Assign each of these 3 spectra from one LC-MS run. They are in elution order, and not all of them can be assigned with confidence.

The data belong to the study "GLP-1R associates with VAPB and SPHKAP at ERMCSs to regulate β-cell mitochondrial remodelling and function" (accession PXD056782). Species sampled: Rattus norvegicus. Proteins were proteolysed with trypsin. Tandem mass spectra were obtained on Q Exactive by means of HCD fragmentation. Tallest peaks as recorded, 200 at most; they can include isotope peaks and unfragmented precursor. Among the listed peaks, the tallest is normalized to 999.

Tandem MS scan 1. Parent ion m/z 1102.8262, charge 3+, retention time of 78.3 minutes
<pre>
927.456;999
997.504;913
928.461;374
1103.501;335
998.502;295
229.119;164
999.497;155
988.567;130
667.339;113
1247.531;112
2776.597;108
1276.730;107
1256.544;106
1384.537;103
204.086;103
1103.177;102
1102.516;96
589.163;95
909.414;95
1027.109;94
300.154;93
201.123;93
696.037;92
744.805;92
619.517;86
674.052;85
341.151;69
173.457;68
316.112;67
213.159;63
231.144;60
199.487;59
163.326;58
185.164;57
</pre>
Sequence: no confident match

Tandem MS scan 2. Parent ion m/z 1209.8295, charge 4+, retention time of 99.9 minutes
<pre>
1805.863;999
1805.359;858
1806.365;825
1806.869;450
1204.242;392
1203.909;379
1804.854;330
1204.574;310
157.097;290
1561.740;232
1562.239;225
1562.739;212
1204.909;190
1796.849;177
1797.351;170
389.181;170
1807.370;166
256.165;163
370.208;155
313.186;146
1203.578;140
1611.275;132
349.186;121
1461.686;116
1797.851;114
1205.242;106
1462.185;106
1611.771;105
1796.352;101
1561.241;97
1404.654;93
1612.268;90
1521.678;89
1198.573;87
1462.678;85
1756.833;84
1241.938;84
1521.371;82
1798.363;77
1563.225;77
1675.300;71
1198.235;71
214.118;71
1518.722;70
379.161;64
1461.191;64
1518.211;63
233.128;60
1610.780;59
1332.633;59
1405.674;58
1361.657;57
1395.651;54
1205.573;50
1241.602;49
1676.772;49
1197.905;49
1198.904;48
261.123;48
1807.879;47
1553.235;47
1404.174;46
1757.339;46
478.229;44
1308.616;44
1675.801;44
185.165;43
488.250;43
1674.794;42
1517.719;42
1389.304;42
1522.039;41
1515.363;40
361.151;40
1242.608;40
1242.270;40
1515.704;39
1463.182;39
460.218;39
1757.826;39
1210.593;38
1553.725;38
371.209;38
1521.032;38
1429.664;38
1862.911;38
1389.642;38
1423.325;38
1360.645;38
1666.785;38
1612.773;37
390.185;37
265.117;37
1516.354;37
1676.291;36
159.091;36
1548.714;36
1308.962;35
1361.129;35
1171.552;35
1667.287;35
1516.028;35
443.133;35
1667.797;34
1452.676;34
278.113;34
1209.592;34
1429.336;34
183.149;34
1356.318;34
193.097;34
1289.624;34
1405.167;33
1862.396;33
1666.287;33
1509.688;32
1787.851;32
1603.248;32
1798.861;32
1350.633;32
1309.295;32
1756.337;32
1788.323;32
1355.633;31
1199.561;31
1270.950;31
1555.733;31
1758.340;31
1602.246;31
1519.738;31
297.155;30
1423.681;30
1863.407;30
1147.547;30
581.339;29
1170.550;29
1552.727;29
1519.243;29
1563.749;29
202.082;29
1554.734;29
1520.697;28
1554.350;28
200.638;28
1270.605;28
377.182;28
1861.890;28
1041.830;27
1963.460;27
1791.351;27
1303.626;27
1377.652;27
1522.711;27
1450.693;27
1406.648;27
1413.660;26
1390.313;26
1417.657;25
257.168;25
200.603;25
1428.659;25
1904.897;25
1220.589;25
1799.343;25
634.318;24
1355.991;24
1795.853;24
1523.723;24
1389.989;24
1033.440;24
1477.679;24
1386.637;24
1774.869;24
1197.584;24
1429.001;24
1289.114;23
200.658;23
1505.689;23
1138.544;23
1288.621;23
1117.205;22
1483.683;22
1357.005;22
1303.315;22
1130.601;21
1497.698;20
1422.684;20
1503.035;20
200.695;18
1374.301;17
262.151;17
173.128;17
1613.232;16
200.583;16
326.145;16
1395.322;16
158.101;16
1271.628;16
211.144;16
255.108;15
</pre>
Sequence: none found

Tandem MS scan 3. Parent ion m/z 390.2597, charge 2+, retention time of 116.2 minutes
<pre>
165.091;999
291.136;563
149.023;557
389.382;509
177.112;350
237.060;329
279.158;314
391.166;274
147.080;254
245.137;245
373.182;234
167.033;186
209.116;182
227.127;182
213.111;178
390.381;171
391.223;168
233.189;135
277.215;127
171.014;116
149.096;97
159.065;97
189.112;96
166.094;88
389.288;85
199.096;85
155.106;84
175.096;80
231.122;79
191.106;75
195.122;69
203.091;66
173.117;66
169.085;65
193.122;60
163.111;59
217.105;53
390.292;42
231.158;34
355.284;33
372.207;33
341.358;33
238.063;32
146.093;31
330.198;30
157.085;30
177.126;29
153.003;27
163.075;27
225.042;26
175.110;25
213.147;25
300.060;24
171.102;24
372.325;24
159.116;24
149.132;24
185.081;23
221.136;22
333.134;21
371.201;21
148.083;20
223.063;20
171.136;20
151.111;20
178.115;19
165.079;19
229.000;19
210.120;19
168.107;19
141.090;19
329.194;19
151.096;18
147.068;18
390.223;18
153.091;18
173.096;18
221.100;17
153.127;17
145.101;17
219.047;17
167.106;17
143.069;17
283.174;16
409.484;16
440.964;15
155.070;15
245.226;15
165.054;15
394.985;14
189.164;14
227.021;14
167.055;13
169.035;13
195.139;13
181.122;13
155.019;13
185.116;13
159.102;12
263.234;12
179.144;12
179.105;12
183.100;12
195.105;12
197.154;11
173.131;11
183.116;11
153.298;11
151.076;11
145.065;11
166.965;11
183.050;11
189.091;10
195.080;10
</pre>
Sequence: no reliable match